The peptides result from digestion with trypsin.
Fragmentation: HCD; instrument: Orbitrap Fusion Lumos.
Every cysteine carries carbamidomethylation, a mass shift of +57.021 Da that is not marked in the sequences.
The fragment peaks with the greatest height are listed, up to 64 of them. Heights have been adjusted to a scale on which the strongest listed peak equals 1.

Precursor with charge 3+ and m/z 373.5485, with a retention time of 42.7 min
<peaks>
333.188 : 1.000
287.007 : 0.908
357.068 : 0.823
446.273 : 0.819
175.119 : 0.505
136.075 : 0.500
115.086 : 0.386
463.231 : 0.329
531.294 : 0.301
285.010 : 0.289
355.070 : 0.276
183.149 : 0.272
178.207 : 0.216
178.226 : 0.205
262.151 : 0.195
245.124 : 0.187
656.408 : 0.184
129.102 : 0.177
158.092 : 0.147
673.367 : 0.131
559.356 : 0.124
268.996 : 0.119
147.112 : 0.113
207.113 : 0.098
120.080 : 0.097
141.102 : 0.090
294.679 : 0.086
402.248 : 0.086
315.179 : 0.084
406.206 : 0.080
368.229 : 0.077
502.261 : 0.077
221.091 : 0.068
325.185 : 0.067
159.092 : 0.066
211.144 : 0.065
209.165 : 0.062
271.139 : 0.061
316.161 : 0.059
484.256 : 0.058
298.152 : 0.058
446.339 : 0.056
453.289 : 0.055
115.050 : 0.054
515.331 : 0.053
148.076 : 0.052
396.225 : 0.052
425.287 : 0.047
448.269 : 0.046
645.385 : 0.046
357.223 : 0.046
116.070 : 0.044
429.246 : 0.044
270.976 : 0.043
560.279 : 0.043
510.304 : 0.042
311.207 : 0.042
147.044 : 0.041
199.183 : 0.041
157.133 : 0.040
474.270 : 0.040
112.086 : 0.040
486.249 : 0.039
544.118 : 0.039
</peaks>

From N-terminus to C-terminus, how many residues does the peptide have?
9 residues.

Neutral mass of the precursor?
In daltons, 1117.624, from (m/z − 1.00728) × 3.

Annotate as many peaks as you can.
Imm-R-NH3 = 112.086; Imm-Y = 136.075; y1-NH3 = 158.092; y1 = 175.119; PI-CO internal = 183.149; PI internal = 211.144; b2 = 221.091; y2-NH3 = 245.124; y2 = 262.151; y3-H2O = 315.179; y3-NH3 = 316.161; y3 = 333.188; b7++ = 429.246; y4 = 446.273; b3 = 463.231; GK(+114.04)PI internal = 510.304; y5 = 559.356; b4 = 560.279; y6 = 656.408; b5 = 673.367

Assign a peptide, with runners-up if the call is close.
YGK(+114.04)PILASR
Probability: 99%

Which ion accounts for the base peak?
m/z 333.188 is labelled y3, which refers to the last 3 residues (ASR), charge 1+.

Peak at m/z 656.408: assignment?
The peak at m/z 656.408 is assigned to y6, which represents the last 6 residues (PILASR), charge 1+.

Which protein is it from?
TATA-binding protein-associated factor 172 (BTAF1, O14981), residues 1465 to 1473.